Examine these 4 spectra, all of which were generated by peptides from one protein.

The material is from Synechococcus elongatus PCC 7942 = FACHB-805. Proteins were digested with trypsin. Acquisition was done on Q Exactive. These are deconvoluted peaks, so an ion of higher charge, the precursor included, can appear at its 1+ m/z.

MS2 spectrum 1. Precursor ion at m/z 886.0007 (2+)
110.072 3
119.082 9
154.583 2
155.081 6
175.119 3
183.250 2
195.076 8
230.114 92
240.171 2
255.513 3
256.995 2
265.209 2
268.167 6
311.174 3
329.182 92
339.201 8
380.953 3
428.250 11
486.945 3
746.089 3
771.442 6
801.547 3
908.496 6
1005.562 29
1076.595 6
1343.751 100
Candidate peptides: {"TQVVPGIAPHGGQLIQR": "near certain"}
Peaks accounted for: y13 1343.751, b2 230.114, b3 329.182, y9 1005.562, b4 428.250, int(PGIA) 339.201, y7 771.442, int(PG) 155.081, y10 1076.595, int(PGI) 268.167, y1 175.119, Imm-H 110.072, b3-H2O 311.174

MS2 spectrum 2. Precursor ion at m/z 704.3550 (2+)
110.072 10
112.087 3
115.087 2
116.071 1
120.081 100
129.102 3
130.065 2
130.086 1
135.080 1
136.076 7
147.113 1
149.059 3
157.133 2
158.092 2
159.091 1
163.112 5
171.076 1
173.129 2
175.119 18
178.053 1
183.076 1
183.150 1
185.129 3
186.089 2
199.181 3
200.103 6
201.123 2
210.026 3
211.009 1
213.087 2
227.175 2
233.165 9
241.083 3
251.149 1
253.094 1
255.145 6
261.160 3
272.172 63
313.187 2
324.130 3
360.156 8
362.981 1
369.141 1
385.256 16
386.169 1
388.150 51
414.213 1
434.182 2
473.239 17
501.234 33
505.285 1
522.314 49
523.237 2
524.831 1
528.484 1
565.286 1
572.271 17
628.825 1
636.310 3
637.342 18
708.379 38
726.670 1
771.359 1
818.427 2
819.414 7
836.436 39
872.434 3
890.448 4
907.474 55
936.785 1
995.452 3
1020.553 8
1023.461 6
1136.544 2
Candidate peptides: {"[-17.0265]-QEFLAQADHLPR": "near certain"}
Peaks accounted for: Imm-F 120.081, y2 272.172, y8 907.474, b3 388.150, y4 522.314, y7 836.436, y6 708.379, b4 501.234, y5 637.342, y1 175.119, a4 473.239, b5 572.271, y3 385.256, Imm-H 110.072, int(FL-CO) 233.165, y9 1020.553, a3 360.156, y7-NH3 819.414, y2-NH3 255.145, b9 1023.461, int(AQ) 200.103, y8-NH3 890.448, int(LA) 185.129, int(FL) 261.160, b2 241.083, a9 995.452, Imm-R-NH3 112.087, int(ADH) 324.130, y7-H2O 818.427, int(LAQ) 313.187, y1-NH3 158.092, int(LA-CO) 157.133, a2 213.087, b10 1136.544, int(HL) 251.149, y4-NH3 505.285, int(DH) 253.094, int(AQAD) 386.169

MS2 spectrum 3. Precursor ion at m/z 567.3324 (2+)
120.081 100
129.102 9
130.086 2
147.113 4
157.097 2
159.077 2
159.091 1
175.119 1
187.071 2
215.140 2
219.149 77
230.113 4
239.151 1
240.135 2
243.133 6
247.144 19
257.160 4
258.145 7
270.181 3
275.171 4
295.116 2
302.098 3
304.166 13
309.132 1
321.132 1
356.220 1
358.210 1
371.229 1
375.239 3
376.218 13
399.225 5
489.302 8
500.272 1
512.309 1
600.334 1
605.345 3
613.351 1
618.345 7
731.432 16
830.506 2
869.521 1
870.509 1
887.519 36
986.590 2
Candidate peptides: {"FVGVLELTQK": "near certain"}
Peaks accounted for: Imm-F 120.081, a2 219.149, y8 887.519, b2 247.144, y6 731.432, y3 376.218, b3 304.166, y1-H2O 129.102, y4 489.302, y5 618.345, y2-NH3 258.145, int(LE) 243.133, int(GVLE) 399.225, y2 275.171, int(TQ) 230.113, y2-H2O 257.160, y1 147.113, int(GVL) 270.181, int(VG) 157.097, int(LT) 215.140, y9 986.590, y1-NH3 130.086, y5-H2O 600.334, int(LEL) 356.220, y3-H2O 358.210

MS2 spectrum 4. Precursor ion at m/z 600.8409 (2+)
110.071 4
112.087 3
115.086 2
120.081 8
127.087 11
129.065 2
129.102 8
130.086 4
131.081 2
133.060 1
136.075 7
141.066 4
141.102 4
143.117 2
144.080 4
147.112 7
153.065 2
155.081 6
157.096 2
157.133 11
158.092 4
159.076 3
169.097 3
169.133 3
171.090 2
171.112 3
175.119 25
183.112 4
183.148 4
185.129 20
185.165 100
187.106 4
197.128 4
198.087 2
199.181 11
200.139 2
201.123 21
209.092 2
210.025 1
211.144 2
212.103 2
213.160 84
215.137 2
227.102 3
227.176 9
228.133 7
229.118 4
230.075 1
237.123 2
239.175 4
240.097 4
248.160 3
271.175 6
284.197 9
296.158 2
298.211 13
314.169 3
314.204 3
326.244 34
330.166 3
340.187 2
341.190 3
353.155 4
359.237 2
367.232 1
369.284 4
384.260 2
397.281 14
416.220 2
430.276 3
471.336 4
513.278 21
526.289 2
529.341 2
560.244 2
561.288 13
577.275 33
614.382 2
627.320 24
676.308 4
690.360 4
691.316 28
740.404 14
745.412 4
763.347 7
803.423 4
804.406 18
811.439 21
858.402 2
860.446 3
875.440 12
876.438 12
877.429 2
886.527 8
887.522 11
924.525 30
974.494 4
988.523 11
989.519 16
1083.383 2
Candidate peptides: {"VILAINPSAM[+15.9949]R": "near certain"}
Peaks accounted for: a2 185.165, b2 213.160, b3 326.244, y5 577.275, y9-CH4SO 924.525, y6 691.316, y1 175.119, y6-CH4SO 627.320, y5-CH4SO 513.278, y8-CH4SO 811.439, int(LA) 185.129, y7 804.406, b4 397.281, y7-CH4SO 740.404, int(ILA) 298.211, y8 M+1 876.438, y8 875.440, int(LA-CO) 157.133, y9 988.523, int(IL-CO) 199.181, int(IL) 227.176, int(IN) 228.133, y1-NH3 158.092, int(SA-H2O) 141.066, a4 369.284, int(SA) 159.076, Imm-R-NH3 112.087, int(IN-CO) 200.139, int(SA-CO) 131.081, int(NP) 212.103, y5-NH3 560.244

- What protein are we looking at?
  Sulfate adenylyltransferase (sat, Q31RJ2).

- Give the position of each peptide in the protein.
  TQVVPGIAPHGGQLIQR (2-18), QEFLAQADHLPR (26-37), FVGVLELTQK (114-123), VILAINPSAMR (257-267).

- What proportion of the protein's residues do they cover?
  50 of the 395 residues, or 13%.